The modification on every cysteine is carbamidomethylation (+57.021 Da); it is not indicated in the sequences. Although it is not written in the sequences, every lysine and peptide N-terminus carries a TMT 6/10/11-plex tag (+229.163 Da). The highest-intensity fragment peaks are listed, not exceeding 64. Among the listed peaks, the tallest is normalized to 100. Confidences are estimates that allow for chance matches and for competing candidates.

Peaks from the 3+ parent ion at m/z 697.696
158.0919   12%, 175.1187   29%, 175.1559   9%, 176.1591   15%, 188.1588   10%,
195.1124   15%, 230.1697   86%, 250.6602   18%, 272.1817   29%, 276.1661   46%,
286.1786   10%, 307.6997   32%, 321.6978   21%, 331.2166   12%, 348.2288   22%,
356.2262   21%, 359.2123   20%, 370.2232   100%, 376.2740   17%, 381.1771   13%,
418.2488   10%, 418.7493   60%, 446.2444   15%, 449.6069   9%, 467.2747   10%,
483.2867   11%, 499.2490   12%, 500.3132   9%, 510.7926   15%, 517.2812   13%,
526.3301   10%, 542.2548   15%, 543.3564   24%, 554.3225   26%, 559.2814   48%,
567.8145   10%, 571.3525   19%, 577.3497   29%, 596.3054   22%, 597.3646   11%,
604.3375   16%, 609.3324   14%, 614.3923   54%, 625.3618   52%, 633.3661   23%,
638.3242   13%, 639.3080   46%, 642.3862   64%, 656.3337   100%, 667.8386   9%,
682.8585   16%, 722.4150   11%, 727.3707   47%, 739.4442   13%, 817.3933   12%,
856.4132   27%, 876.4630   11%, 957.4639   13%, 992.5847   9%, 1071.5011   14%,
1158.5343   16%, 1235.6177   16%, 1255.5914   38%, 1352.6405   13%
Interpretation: RNAAPPPSNTEAPPGETR
Conf.: 99%
Mods: only the fixed ones
Calculated mass: 2090.0708 Da
Share of listed intensity explained: 73%
Bonds covered: 14 of 17
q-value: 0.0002
From protein: ATP-dependent RNA helicase DDX24 (DDX24, Q9GZR7)
Residues: 261-278
Precursor neutral mass: 2090.066 Da
Fragment assignments: 656.3337 -> y6, 370.2232 -> b5²⁺, 230.1697 -> cleaved tag, 642.3862 -> b4, 418.7493 -> b6²⁺, 614.3923 -> a4, 625.3618 -> b4-NH3, 559.2814 -> y5, 727.3707 -> y7, 276.1661 -> y2, 639.3080 -> y6-NH3, 1255.5914 -> y12, 175.1187 -> y1, 856.4132 -> y8, 554.3225 -> b3-NH3, 543.3564 -> a3, 321.6978 -> b4²⁺, 571.3525 -> b3, 250.6602 -> b2²⁺, 1158.5343 -> y11, 682.8585 -> b11²⁺, 510.7926 -> b8²⁺, 542.2548 -> y5-NH3, 195.1124 -> internal-PP, 609.3324 -> b10-H2O²⁺, 1071.5011 -> y10, 739.4442 -> b5, 957.4639 -> y9, 638.3242 -> y6-H2O, 381.1771 -> internal-PPGE, 1352.6405 -> y13, 158.0919 -> y1-NH3, 483.2867 -> b2-NH3, 722.4150 -> b5-NH3, 286.1786 -> b3²⁺, 467.2747 -> b7²⁺, 567.8145 -> b9²⁺, 500.3132 -> b2

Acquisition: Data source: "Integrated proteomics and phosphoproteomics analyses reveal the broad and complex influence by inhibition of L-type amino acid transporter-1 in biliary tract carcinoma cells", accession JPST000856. organism=Homo sapiens. The sample: strain: KKU-213; material: biliary tract cancer cells; extract: whole proteome. Peptides were generated by digestion with trypsin. Analysis was carried out on Q Exactive.